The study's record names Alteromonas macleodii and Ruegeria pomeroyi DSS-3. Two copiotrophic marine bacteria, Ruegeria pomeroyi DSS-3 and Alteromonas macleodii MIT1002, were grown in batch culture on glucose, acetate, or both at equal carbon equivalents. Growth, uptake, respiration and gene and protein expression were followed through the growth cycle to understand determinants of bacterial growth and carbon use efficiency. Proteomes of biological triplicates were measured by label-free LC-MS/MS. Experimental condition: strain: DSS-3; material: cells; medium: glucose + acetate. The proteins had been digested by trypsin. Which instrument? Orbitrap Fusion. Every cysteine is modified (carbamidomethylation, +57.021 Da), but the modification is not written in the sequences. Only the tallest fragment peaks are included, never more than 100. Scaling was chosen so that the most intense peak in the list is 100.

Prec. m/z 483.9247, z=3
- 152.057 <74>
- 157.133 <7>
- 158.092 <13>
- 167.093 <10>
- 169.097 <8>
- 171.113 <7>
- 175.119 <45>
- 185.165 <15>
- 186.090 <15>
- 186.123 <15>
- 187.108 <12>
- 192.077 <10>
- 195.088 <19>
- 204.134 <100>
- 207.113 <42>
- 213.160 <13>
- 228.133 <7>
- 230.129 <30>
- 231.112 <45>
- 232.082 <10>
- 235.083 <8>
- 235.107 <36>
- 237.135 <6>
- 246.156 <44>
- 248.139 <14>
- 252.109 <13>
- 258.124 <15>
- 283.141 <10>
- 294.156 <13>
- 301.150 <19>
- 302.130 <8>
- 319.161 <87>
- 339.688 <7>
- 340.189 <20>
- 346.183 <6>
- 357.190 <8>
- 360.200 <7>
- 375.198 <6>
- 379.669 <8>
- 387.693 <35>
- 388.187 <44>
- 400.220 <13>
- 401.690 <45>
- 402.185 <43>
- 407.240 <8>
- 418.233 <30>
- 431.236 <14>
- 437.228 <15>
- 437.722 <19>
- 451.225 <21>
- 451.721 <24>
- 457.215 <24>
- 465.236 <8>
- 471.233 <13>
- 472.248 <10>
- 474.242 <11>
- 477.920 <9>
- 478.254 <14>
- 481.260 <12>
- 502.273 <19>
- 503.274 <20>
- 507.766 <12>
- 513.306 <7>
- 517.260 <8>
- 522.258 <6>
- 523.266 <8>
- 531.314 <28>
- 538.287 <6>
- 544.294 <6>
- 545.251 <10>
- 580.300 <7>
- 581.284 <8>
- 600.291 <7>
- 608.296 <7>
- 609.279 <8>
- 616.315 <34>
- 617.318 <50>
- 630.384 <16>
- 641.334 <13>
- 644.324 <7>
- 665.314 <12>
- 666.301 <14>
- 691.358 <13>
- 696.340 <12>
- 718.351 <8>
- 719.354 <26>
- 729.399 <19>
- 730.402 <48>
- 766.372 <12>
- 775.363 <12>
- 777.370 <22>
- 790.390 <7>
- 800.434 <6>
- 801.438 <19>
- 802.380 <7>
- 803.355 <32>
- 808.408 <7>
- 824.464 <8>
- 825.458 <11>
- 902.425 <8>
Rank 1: ARDNPAALSHIER (90%)
Molecular formula: C60H100N22O20; Backbone bonds with an ion: 6 of 12; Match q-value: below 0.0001; Protein: Pyruvate dehydrogenase E1 component (SPOA0319, Q5LKR2); Position in protein: 703-715; Measured neutral mass: 1448.752 Da
Marked peaks: {"y1-NH3": 158.092, "y1": 175.119, "y3-NH3": 400.220, "b4": 457.215, "precursor-H2O^3": 477.920, "precursor-H2O^3 13C": 478.254, "b10^2": 517.260, "y5": 641.334, "b7": 696.340, "y7": 825.458}